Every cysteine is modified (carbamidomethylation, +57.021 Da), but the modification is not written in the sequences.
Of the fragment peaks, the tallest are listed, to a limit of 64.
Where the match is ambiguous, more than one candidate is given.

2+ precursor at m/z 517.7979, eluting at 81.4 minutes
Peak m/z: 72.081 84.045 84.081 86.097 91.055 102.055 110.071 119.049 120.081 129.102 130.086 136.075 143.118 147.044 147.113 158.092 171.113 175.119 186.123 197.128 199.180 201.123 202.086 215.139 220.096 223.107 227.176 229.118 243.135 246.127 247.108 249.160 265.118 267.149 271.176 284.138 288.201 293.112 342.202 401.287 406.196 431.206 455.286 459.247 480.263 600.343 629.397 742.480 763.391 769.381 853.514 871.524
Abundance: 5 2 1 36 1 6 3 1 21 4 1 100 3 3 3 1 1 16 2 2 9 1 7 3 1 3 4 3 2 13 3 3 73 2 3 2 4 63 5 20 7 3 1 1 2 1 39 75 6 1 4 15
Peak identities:
ion	m/z
y1 +R	175.119
y2 +L	288.201
y3 +I	401.287
y5 +ID	629.397
y6 +L	742.480
y7 +E	871.524
b2 +YE	293.112
b3 +L	406.196
y1-NH3	158.092
y2-NH3	271.176
y7-H2O	853.514
a2	265.118
internal LI-CO	199.180
internal ID-CO	201.123
internal EL-CO	215.139
internal LI	227.176
internal ID	229.118
internal EL	243.135
internal LID	342.202
internal LIDI	455.286
imm E-H2O	84.045
imm L/I	86.097
imm E	102.055
imm Y	136.075
ID: YELIDILR
Match confidence: 99%
Also possible: nothing close
Mods: none | Mass error: +0.4 ppm | Bonds covered: 6 of 7 | From protein: Transient receptor ion channel domain-containing protein (100121718, A0A7M7IXE4) | Protein positions: 778-785 | Species: Nasonia vitripennis | Observed mass: 1033.581 Da | Order not fixed by the main ion series: I4-D5

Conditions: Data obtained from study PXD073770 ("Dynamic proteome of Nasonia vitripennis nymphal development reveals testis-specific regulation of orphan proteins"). Sample: Nasonia vitripennis. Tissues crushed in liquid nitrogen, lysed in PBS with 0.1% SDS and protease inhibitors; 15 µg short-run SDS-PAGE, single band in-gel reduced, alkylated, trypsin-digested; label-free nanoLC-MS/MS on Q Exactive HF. Cleavage enzyme: trypsin. Instrument used: Q Exactive HF.